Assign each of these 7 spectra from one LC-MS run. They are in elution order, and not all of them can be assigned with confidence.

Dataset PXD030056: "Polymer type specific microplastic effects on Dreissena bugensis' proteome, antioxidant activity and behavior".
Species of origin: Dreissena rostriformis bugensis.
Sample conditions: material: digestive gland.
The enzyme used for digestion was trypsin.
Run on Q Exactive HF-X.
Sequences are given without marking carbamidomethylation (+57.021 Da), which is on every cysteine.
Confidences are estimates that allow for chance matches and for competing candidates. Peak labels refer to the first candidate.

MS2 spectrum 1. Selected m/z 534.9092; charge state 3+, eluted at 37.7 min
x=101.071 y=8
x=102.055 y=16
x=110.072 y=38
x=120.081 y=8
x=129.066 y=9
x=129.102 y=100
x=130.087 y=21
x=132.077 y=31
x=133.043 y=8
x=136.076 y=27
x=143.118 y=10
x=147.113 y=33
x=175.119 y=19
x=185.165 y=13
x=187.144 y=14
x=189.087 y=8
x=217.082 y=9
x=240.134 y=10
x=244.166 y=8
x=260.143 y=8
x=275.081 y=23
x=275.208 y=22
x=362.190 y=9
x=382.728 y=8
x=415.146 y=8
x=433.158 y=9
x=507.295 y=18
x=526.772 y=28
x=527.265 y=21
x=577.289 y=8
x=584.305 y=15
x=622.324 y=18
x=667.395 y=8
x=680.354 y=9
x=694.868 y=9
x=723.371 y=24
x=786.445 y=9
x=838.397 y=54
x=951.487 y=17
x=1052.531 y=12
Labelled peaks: y1-H2O = 129.102; y7 = 838.397; y1 = 147.113; y9^2+ = 526.772; y6 = 723.371; b2 = 275.081; y2 = 275.208; y1-NH3 = 130.087; y4 = 507.295; y5 = 622.324; y8 = 951.487; y9 = 1052.531; y6^2+ = 362.190; int DTDT = 433.158; immonium C(cam) = 133.043; y10^2+ = 577.289
Peptide: NCSSTTIDTDTMKK isolated at M+1 - 0.99
Modified residues: only the fixed ones
Elemental formula: C62H108N18O27S2
Order taken from the database: N1-C2, T11-M12

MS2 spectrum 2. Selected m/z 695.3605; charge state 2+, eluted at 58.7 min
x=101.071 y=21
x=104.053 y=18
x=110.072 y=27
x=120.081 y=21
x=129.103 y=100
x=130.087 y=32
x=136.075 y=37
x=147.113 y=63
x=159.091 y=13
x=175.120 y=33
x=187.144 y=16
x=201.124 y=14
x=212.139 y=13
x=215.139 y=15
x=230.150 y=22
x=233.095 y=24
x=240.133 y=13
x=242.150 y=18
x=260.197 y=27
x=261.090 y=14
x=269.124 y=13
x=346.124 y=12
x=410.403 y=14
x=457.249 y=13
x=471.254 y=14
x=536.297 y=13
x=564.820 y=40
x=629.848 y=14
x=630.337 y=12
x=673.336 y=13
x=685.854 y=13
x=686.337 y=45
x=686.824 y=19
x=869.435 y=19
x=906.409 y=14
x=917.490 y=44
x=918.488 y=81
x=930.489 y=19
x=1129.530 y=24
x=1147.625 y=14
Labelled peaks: y1-H2O = 129.103; y1 = 147.113; p-NH3^2+ = 686.337; y11^2+ = 564.820; y1-NH3 = 130.087; y2 = 260.197; b11 = 1129.530; a2 = 233.095; immonium M = 104.053; b2 = 261.090; y10^2+ = 536.297; p-H2O^2+ = 685.854
Peptide: MEGPSKEDIAAIK isolated at M+1 - 0.65

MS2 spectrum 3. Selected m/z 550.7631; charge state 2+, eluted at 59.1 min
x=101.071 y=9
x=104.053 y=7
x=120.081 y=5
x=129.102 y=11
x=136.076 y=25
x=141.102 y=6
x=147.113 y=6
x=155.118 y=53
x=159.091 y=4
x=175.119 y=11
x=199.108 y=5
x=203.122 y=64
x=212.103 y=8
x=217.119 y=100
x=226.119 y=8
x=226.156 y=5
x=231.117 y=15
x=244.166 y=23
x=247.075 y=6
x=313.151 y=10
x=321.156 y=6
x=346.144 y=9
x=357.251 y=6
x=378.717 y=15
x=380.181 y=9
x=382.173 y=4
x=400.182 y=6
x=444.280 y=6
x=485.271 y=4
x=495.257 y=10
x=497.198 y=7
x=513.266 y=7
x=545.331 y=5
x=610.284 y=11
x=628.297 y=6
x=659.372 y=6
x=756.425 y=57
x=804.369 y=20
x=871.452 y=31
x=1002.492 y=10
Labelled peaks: y7 = 804.369; y1-H2O = 129.102; immonium Q = 101.071; immonium M = 104.053; y1 = 147.113; a2 = 141.102; immonium W = 159.091
Peptide: APQPGMWEGK - 0.50

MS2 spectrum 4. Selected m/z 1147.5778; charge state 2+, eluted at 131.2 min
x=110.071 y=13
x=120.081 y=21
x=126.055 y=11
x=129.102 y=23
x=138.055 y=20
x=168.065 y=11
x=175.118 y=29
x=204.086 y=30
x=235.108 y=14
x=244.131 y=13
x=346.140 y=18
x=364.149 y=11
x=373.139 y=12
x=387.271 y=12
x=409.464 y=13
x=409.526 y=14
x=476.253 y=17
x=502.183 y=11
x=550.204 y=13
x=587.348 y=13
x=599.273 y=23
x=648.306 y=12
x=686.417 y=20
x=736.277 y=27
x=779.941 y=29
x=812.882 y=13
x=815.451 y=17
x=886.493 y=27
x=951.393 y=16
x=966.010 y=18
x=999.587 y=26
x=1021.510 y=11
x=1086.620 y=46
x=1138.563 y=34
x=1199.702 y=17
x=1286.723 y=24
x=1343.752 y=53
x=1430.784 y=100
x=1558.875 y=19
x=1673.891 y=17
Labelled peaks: no assignments
Peptide: no peptide assigned

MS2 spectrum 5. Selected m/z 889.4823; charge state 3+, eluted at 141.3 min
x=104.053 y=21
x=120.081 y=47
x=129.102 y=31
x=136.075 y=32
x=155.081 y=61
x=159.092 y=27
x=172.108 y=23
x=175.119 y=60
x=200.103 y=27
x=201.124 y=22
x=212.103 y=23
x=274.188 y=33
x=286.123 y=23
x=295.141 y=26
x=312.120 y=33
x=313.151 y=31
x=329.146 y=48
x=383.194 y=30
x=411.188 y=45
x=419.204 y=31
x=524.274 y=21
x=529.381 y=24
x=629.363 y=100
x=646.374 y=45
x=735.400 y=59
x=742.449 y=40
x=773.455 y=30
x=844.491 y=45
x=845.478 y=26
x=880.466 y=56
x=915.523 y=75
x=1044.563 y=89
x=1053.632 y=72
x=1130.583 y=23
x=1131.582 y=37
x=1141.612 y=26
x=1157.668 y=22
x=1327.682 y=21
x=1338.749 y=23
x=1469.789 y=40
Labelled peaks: y6 = 629.363; y10 = 1053.632; y7 = 742.449; y1-H2O = 129.102; immonium W = 159.092; y13 = 1338.749; b12 = 1327.682; immonium M = 104.053
Peptide: WGAEEVVDKTVIPGMPTILPANLSK isolated at M+1 - 0.60

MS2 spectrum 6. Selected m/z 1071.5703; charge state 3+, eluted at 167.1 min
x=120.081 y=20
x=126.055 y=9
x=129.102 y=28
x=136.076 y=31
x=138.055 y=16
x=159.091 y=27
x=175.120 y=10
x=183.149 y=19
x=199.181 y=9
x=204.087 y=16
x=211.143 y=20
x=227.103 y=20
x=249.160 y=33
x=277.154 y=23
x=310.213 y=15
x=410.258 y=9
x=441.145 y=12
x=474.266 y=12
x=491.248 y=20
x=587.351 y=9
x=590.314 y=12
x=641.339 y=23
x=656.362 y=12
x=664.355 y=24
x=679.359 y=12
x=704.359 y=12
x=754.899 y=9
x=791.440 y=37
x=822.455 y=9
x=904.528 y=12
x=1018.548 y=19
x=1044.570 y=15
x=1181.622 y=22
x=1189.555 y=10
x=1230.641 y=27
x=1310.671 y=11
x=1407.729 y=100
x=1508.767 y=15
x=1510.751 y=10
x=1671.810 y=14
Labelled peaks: y12 = 1407.729; y7 = 791.440; a2 = 249.160; immonium Y = 136.076; immonium W = 159.091; b10 = 1230.641; b11^2+ = 664.355; b2 = 277.154; y10 = 1181.622; int PI = 211.143; int PE = 227.103; immonium F = 120.081; b4 = 491.248; int PI-CO = 183.149; y9 = 1018.548; y13 = 1508.767; b9 = 1044.570; int PIV = 310.213; y14 = 1671.810; y4 = 474.266; b5 = 590.314; y12^2+ = 704.359; y8 = 904.528; y11 = 1310.671; y1 = 175.120; y13^2+ = 754.899; y5 = 587.351
Peptide: LYVDVKPTQWPIVYTPEYNIGFLGLER isolated at M+2 - 0.99
Modified residues: none
Elemental formula: C154H228N34O41
Order taken from the database: L1-Y2, V3-D4, K6-Q9, I12-V13, G21-F22, G24-E26

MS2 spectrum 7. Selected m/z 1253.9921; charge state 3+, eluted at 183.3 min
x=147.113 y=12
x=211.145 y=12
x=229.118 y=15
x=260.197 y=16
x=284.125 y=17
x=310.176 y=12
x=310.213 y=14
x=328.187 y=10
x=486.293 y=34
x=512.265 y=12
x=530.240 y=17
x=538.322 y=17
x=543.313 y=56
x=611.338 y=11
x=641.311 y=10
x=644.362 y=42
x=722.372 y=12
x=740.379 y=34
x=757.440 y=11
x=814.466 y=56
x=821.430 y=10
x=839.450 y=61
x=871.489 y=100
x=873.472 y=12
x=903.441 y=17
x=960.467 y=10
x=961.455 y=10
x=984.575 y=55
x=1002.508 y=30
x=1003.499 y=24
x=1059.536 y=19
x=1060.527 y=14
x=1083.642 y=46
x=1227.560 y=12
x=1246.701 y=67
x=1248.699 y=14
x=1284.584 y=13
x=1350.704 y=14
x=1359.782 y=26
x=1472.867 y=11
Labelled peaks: no assignments
Peptide: no peptide assigned